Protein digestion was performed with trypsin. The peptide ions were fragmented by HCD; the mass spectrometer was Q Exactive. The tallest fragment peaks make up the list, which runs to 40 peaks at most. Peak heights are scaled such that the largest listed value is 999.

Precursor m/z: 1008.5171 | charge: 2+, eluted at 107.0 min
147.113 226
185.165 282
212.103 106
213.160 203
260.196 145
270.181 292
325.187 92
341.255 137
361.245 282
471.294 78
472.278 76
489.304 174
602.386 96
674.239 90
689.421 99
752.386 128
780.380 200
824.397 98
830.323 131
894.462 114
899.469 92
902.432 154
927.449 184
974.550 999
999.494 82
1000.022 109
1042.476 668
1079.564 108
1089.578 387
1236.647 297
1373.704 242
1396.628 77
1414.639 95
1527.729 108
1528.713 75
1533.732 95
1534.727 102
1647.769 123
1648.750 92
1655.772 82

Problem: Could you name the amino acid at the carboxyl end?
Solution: The residue is lysine (K).

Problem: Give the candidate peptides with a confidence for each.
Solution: IVGVNC[+57.0215]HFDPSTSLQTIK
Confidence: secure, 99%

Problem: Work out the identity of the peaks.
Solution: y1 at 147.113 | a2 at 185.165 | b2 at 213.160 | y2 at 260.196 | b3 at 270.181 | y3 at 361.245 | y4-H2O at 471.294 | y4-NH3 at 472.278 | y4 at 489.304 | y5 at 602.386 | y6 at 689.421 | a7 at 752.386 | b7 at 780.380 | y14++ at 824.397 | y16++ at 902.432 | b8 at 927.449 | y9 at 974.550 | b9 at 1042.476 | y10 at 1089.578 | y11 at 1236.647 | y12 at 1373.704 | b13-H2O at 1396.628 | b13 at 1414.639 | b14 at 1527.729 | y13 at 1533.732 | y13 iso1 at 1534.727 | y14 at 1647.769 | b15 at 1655.772